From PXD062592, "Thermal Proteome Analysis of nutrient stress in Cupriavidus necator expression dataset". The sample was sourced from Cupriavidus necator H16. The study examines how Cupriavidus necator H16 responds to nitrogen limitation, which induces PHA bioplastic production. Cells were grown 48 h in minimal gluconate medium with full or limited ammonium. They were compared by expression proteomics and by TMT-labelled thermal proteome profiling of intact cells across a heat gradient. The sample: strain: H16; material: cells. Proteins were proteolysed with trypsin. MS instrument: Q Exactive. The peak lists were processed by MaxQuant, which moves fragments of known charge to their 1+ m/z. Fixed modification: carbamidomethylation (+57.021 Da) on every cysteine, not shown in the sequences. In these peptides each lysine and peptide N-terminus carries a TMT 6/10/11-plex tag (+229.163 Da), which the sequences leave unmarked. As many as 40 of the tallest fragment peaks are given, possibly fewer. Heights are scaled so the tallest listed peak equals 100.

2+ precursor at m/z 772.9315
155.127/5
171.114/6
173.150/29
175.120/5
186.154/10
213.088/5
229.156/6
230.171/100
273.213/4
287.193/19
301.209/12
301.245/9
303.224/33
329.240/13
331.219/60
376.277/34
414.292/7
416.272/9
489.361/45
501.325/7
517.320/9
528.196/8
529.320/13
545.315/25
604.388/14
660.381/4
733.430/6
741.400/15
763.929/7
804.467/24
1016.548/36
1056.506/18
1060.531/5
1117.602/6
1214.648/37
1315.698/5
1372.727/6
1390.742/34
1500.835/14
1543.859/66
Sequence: TPTPDAEDIK
Assignment confidence: high
Alternative assignments: none found
Mods: only the fixed ones
Formula: C62[13C]8H115N13[15N]2O23
Calculated monoisotopic mass: 1543.8499 Da
Matched intensity: 61%
Source protein: Cell division protein FtsA (ftsA, Q0K6M8)
Protein positions: 248-257
Taxon: Cupriavidus necator
Residues whose order the peaks leave open: P4-D5
Peak annotations: {"230.171": "cleaved tag", "331.219": "b1", "489.361": "y2", "1214.648": "y9", "1016.548": "y7", "376.277": "y1", "303.224": "a1", "804.467": "y5", "1056.506": "b8", "741.400": "b5", "604.388": "y3", "529.320": "b3", "528.196": "internal PDAED", "763.929": "parent-H2O++", "501.325": "a3", "733.430": "y4", "1117.602": "y8", "213.088": "internal PD"}